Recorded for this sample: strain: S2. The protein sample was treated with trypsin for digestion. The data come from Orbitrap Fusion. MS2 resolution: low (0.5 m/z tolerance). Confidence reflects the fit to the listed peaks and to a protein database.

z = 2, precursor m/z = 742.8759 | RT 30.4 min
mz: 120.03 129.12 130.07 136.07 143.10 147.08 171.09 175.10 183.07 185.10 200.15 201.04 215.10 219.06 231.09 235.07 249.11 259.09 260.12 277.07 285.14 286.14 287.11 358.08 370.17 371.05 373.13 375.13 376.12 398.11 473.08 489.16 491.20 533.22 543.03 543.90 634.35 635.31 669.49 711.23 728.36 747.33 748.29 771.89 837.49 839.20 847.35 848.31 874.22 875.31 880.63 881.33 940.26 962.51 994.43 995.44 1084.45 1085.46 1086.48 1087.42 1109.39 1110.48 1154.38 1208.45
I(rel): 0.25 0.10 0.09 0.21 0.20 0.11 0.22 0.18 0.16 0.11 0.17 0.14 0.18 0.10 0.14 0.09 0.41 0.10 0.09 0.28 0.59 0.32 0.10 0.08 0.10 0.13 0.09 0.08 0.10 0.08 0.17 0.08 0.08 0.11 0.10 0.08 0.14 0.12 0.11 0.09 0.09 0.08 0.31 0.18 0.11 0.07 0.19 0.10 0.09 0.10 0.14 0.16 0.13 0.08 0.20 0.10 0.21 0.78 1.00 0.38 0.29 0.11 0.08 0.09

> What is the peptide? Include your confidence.
1. EFVDFVNTC[+57.0215]LIK, 0.99

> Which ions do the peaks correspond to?
m/z 249.11: a(2)
m/z 748.29: y(6)
m/z 1109.39: y(9)
m/z 277.07: b(2)
m/z 120.03: imm. F
m/z 994.43: y(8)
m/z 847.35: y(7)
m/z 473.08: b(4)-H2O
m/z 634.35: y(5)
m/z 1110.48: y(9) M+1
m/z 533.22: y(4)
m/z 147.08: y(1)
m/z 259.09: b(2)-H2O
m/z 848.31: y(7) M+1
m/z 995.44: y(8) M+1
m/z 376.12: b(3)
m/z 373.13: y(3)
m/z 260.12: y(2)
m/z 1208.45: y(10) or b(10)-NH3
m/z 491.20: b(4)
m/z 358.08: b(3)-H2O
m/z 375.13: y(6)^2

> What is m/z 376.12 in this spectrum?
Ion: b(3). m/z: 376.12. Corresponds to the first 3 residues (EFV), charge 1+.